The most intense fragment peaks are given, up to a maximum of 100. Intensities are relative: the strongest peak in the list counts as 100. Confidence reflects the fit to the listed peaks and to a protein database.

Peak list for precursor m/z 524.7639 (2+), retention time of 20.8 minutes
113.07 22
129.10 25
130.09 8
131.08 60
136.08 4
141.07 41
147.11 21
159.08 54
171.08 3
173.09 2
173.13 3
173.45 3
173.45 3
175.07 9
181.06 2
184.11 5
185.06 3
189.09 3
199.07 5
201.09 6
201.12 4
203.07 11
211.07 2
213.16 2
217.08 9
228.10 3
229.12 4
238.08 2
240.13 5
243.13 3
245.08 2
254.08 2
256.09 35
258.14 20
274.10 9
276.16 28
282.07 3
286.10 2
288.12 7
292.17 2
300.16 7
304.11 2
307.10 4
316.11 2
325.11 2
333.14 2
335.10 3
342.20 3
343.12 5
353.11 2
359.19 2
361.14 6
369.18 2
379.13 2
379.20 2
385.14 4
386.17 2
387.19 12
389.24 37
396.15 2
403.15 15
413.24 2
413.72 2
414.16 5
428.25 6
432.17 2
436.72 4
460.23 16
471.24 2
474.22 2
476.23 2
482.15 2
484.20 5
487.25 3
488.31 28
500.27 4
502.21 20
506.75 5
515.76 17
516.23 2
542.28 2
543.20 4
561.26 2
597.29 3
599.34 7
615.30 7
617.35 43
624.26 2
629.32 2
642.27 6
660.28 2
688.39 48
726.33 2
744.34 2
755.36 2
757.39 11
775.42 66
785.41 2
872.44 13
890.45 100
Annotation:
  147.11 y1
  276.16 y2
  389.24 y3
  488.31 y4
  617.35 y5
  688.39 y6
  775.42 y7
  890.45 y8
  159.08 b2
  274.10 b3
  361.14 b4
  432.17 b5
  660.28 b7
  129.10 y1-H2O
  130.09 y1-NH3
  258.14 y2-H2O
  599.34 y5-H2O
  872.44 y8-H2O
  436.72 y8-H2O++
  487.25 y9-H2O++
  141.07 b2-H2O
  256.09 b3-H2O
  343.12 b4-H2O
  414.16 b5-H2O
  543.20 b6-H2O
  642.27 b7-H2O
  755.36 b8-H2O
  131.08 a2
  333.14 a4
  515.76 prec-H2O++
  173.09 internal AE-CO
  175.07 internal DS-CO
  185.06 internal DS-H2O
  189.09 internal TD-CO
  199.07 internal TD-H2O
  201.09 internal AE
  201.12 internal EV-CO
  203.07 internal DS
  213.16 internal VI
  217.08 internal TD
  229.12 internal EV
  243.13 internal IE
  286.10 internal TDS-H2O
  288.12 internal SAE
  300.16 internal AEV
  304.11 internal TDS
  342.20 internal EVI
  387.19 internal SAEV
  403.15 internal DSAE
  413.24 internal AEVI
  471.24 internal EVIE
Best hit: GTDSAEVIEK (0.99)
Mods: none | Molecular formula: C43H73N11O19 | Precursor mass error: +4.6 ppm | Bond coverage: 8 of 9 | Taxon: Sulfurospirillum multivorans | Measured neutral mass: 1047.513 Da | Order not shown by the fragments: G1-T2

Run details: The study covers Sulfurospirillum multivorans and Sulfurospirillum cavolei NBRC 109482. Proteomics of Sulfurospirillum multivorans and Sulfurospirillum cavolei to study fermentative hydrogen production. Cells were grown on pyruvate alone (fermentation) or pyruvate with fumarate as electron acceptor (respiration), and their proteomes were compared to identify the hydrogenase and enzymes involved in fermentation. Sample conditions: material: cells; extract: crude extract, short SDS gel cleanup. Digest: trypsin. Instrument: Orbitrap Fusion, HCD.